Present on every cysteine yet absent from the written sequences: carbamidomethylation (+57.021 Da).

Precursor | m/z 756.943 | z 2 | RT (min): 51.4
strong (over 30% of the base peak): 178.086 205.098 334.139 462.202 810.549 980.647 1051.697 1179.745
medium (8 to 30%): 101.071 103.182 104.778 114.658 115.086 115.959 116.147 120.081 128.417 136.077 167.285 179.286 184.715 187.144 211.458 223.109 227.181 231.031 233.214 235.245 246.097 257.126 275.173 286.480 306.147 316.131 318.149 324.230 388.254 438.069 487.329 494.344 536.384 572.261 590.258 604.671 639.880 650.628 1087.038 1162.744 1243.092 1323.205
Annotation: 275.173 is y3 +AGK; 388.254 is y4 +L; 487.329 is y5 +V; 810.549 is y8 +PLI; 980.647 is y10 +GL; 1051.697 is y11 +A; 1179.745 is y12 +Q; 334.139 is b2 +[Acetyl]-YQ; 462.202 is b3 +Q; 590.258 is b5 +AG; 316.131 is b2-H2O; 178.086 is a1; 306.147 is a2; 257.126 is int(QQ); 324.230 is int(LPL); 536.384 is int(PLIVL); 101.071 is immonium Q; 136.077 is immonium Y
Putative peptide: [Acetyl]-YQQAGLPLIVLAGK (very high)
Mods: acetylation on the N-terminus
Chemical formula: C71H117N17O19
Intensity explained: 61%
Protein: Cytoplasmic aconitate hydratase (ACO1, P21399)
Precursor neutral mass: 1511.871 Da

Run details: Sample from Homo sapiens. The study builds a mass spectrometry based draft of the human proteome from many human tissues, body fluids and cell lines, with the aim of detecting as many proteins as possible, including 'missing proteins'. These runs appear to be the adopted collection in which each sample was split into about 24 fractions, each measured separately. The protein sample was treated with trypsin for digestion. The spectra were recorded with HCD fragmentation.